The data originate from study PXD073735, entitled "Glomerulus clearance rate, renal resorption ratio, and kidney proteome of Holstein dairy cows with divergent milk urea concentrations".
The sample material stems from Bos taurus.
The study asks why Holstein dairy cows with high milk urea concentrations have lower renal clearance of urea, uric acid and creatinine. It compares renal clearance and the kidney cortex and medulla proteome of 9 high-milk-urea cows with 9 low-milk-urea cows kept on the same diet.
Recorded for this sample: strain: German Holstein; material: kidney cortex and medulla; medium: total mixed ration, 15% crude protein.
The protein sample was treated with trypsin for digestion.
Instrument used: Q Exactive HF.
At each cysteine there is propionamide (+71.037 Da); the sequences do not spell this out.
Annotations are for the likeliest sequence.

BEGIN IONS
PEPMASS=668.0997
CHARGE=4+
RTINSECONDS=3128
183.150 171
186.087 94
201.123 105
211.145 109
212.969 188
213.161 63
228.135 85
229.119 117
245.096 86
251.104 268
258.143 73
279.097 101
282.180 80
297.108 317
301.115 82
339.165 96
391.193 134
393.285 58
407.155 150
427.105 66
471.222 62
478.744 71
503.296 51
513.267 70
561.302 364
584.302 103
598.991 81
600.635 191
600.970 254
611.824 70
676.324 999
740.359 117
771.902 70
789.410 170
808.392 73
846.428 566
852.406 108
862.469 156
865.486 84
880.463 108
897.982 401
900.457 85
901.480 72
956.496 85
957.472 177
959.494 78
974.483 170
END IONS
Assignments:
391.193,y3 +SER
561.302,y5 +GL
676.324,y6 +D
789.410,y7 +L
846.428,y8 +G
974.483,y9 +Q
229.119,b2 +LD
513.267,b5 +QGV
584.302,b6 +A
865.486,b9 +PLA
957.472,y9-NH3
478.744,y9-H2O²⁺
339.165,b3-H2O
201.123,a2
183.150,internal PL-CO
186.087,internal QG
211.145,internal PL
228.135,internal VQ
258.143,internal KE
282.180,internal APL
301.115,internal DQG
Plausible peptides:
1. LDQGVAPLAGTNKETTVQGLDGLSER (0.90)
Elemental formula: C112H189N33O42 | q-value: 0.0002 | Source protein: Fructose-bisphosphate aldolase B (ALDOB, Q3T0S5) | Location: 109-134 | Organism: Bos taurus | Order taken from the database: L1-D2, Q3-V5, P7-A9, G10-V17, G22-L23, S24-R26